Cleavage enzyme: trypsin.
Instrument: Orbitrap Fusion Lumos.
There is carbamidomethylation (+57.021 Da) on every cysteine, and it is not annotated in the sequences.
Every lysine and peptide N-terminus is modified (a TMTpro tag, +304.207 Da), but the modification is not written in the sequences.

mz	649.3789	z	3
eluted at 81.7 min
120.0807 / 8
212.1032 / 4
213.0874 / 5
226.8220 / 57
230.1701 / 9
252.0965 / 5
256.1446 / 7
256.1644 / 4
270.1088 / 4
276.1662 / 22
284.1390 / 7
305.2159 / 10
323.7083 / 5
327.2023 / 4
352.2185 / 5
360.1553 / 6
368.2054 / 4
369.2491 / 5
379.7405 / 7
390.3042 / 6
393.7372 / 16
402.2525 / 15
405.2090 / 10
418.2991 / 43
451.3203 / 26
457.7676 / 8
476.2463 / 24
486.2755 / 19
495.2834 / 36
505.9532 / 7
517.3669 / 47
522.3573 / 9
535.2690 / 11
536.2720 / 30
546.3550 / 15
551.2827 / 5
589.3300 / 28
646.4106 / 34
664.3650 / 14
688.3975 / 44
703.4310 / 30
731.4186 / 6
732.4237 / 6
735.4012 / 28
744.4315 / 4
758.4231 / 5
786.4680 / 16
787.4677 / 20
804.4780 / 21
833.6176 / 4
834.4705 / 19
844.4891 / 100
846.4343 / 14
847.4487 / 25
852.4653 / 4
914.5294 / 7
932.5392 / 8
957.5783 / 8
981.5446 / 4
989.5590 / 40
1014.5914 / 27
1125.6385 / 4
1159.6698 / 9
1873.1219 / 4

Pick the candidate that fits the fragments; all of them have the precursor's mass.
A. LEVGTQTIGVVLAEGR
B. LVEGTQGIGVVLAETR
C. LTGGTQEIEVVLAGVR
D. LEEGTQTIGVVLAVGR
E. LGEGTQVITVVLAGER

The answer is LVEGTQGIGVVLAETR, option B.

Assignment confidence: 99%
Assigned peaks:
y2	276.1662
y3	405.2090
y4	476.2463
y5	589.3300
y6	688.3975
y7	787.4677
y8	844.4891
y9	957.5783
y10	1014.5914
b1	418.2991
b2	517.3669
b3	646.4106
b4	703.4310
b5	804.4780
b6	932.5392
b7	989.5590
b9	1159.6698
b5-18	786.4680
b6-18	914.5294
a1	390.3042
GVV internal	256.1644
GIGV internal	327.2023
IGVV internal	369.2491
intact tag	305.2159